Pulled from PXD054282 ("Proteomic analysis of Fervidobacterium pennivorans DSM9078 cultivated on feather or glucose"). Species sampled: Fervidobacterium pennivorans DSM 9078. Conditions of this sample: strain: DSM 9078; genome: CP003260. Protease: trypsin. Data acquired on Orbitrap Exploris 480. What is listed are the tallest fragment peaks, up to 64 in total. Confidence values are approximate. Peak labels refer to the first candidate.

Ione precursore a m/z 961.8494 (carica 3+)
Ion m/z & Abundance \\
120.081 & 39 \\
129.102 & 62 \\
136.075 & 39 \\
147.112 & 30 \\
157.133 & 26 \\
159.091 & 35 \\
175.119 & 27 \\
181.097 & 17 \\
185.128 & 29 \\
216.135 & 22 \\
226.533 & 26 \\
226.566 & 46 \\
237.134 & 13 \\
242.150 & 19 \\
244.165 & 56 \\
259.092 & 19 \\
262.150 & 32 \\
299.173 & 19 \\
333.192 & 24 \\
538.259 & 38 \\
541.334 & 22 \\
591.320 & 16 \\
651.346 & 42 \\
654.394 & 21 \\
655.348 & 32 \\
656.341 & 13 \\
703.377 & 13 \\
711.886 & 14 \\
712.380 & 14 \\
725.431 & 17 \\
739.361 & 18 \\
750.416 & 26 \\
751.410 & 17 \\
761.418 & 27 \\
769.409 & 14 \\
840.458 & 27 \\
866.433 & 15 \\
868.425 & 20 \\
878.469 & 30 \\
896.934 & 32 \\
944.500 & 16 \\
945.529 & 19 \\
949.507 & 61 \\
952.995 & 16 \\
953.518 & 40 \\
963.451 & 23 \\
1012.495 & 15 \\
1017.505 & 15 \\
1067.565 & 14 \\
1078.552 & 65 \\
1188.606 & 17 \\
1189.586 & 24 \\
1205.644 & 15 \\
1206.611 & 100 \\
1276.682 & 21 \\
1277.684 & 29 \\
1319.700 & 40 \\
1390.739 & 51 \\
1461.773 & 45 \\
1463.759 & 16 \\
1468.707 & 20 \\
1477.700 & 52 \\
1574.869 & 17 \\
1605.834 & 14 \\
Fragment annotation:
175.119 → y1 +R
262.150 → y2 +S
538.259 → y4 +FE
651.346 → y5 +I
750.416 → y6 +V
878.469 → y7 +Q
949.507 → y8 +A
1078.552 → y9 +E
1206.611 → y10 +Q
1319.700 → y11 +L
1390.739 → y12 +A
1461.773 → y13 +A
1574.869 → y14 +L
185.128 → b2 +AI
299.173 → b3 +N
654.394 → b6 +KNI
725.431 → b7 +A
840.458 → b8 +D
591.320 → b11++ +INN
655.348 → b12++ +Q
711.886 → b13++ +L
1188.606 → y10-H2O
1189.586 → y10-NH3
703.377 → b13-NH3++
157.133 → a2
242.150 → QL internal
120.081 → imm. F
Candidate: AINKNIADINNQLAALQEAQVIFESR, confident
PTMs: none; Formula: C125H207N37O41; Calculated monoisotopic mass: 2882.5250 Da; Error: +0.5 ppm; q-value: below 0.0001; Source protein: S-layer protein (Ferpe_1923, H9UEM9); Protein positions: 186-211; Protein's organism: Fervidobacterium pennivorans; Neutral mass: 2882.526 Da; Termini: one end was not made by the enzyme; Stretches of unproven order: A1-I2, K4-I6, I9-N11, F23-E24